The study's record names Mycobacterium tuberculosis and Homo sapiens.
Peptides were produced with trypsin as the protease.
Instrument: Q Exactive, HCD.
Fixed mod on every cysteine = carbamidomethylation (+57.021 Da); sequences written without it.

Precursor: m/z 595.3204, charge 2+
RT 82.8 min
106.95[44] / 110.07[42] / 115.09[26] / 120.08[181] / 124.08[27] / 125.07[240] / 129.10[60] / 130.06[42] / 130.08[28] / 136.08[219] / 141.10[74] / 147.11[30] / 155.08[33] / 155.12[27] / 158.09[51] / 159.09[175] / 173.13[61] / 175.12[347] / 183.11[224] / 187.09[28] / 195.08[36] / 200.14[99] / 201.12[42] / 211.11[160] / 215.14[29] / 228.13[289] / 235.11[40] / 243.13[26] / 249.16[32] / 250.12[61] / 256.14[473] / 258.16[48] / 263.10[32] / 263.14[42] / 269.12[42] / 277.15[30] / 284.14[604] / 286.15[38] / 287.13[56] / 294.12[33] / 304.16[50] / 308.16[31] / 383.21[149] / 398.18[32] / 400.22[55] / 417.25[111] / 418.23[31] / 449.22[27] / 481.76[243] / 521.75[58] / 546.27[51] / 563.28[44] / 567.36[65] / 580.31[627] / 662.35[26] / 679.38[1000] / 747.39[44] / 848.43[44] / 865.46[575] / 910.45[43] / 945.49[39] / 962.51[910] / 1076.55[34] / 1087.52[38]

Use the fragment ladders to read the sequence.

In neutral form, the 2+ precursor at m/z 595.3204 has a mass of 1188.626 Da.

y series | from C-terminus | start H2O + H+ (19.018):
y1 175.12: +156.10 = R
y2 304.16: +129.04 = E
y3 417.25: +113.09 = L/I
y4 580.31: +163.06 = Y
y5 679.38: +99.07 = V
y6 865.46: +186.08 = W
y7 962.51: +97.05 = P
y8 1076.55: +114.04 = N
Difference between MH+ and the last y ion: 113.08 = L/I

Assigned peptide INPWVYLER, theoretical mass 1188.629 Da. The masses do not tell L from I, so that choice is not read from the ladders.

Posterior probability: 0.99
Assigned peaks: 679.38 is y5, 962.51 is y7, 580.31 is y4, 284.14 is internal-PW, 865.46 is y6, 256.14 is internal-PW-CO, 175.12 is y1, 228.13 is b2, 481.76 is y7++, 136.08 is Y immonium, 159.09 is W immonium, 211.11 is b2-NH3, 383.21 is internal-PWV, 417.25 is y3, 200.14 is a2, 287.13 is y2-NH3, 400.22 is y3-NH3, 546.27 is internal-PWVY, 158.09 is y1-NH3, 304.16 is y2, 563.28 is y4-NH3, 848.43 is y6-NH3, 263.14 is internal-VY, 945.49 is y7-NH3, 286.15 is y2-H2O, 1076.55 is y8, 398.18 is internal-NPW, 249.16 is internal-YL-CO, 308.16 is b3-NH3, 277.15 is internal-YL, 215.14 is internal-LE-CO, 449.22 is internal-WVY, 662.35 is y5-NH3, 243.13 is internal-LE